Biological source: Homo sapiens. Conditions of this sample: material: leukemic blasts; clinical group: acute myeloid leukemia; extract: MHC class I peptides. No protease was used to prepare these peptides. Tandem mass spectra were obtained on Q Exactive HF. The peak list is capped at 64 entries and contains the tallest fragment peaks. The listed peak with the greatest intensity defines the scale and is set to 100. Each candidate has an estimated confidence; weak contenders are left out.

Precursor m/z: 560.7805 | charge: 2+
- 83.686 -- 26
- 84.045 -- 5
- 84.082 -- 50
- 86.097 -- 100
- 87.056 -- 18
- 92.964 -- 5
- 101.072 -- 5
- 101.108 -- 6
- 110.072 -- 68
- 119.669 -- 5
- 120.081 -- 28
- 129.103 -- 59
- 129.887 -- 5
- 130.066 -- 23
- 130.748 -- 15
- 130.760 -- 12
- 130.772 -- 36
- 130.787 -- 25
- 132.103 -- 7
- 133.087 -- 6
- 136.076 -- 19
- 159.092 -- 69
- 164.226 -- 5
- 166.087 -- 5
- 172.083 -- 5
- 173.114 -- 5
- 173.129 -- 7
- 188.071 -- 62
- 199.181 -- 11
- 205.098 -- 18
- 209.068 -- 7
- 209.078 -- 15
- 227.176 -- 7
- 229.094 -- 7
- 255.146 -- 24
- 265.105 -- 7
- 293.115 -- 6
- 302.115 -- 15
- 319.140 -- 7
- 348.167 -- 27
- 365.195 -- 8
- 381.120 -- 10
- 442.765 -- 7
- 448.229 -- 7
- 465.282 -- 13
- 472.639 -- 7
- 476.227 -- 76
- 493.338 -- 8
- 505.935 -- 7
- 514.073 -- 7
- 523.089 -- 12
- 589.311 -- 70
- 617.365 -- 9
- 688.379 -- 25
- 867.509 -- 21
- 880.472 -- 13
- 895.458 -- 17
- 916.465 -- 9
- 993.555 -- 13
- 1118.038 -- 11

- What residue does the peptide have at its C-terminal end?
  W = tryptophan.

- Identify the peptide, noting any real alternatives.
  1) [Gln->pyro-Glu]-QVHQIVNNW [very strong, 99%]

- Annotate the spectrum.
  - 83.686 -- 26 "unknown"
- 84.045 -- 5 "a1"
- 84.082 -- 50 "unknown"
- 86.097 -- 100 "L/I immonium"
- 87.056 -- 18 "N immonium"
- 92.964 -- 5 "unknown"
- 101.072 -- 5 "Q immonium"
- 101.108 -- 6 "unknown"
- 110.072 -- 68 "H immonium"
- 119.669 -- 5 "unknown"
- 120.081 -- 28 "unknown"
- 129.103 -- 59 "unknown"
- 129.887 -- 5 "unknown"
- 130.066 -- 23 "unknown"
- 130.748 -- 15 "unknown"
- 130.760 -- 12 "unknown"
- 130.772 -- 36 "unknown"
- 130.787 -- 25 "unknown"
- 132.103 -- 7 "unknown"
- 133.087 -- 6 "unknown"
- 136.076 -- 19 "unknown"
- 159.092 -- 69 "W immonium"
- 164.226 -- 5 "unknown"
- 166.087 -- 5 "unknown"
- 172.083 -- 5 "unknown"
- 173.114 -- 5 "unknown"
- 173.129 -- 7 "unknown"
- 188.071 -- 62 "unknown"
- 199.181 -- 11 "unknown"
- 205.098 -- 18 "y1"
- 209.068 -- 7 "unknown"
- 209.078 -- 15 "unknown"
- 227.176 -- 7 "unknown"
- 229.094 -- 7 "internal NN"
- 255.146 -- 24 "unknown"
- 265.105 -- 7 "unknown"
- 293.115 -- 6 "unknown"
- 302.115 -- 15 "y2-NH3"
- 319.140 -- 7 "y2"
- 348.167 -- 27 "b3"
- 365.195 -- 8 "internal VHQ"
- 381.120 -- 10 "unknown"
- 442.765 -- 7 "unknown"
- 448.229 -- 7 "a4"
- 465.282 -- 13 "unknown"
- 472.639 -- 7 "unknown"
- 476.227 -- 76 "b4"
- 493.338 -- 8 "unknown"
- 505.935 -- 7 "unknown"
- 514.073 -- 7 "unknown"
- 523.089 -- 12 "unknown"
- 589.311 -- 70 "b5"
- 617.365 -- 9 "unknown"
- 688.379 -- 25 "b6"
- 867.509 -- 21 "unknown"
- 880.472 -- 13 "unknown"
- 895.458 -- 17 "unknown"
- 916.465 -- 9 "b8"
- 993.555 -- 13 "unknown"
- 1118.038 -- 11 "unknown"

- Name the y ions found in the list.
  y1 and y2.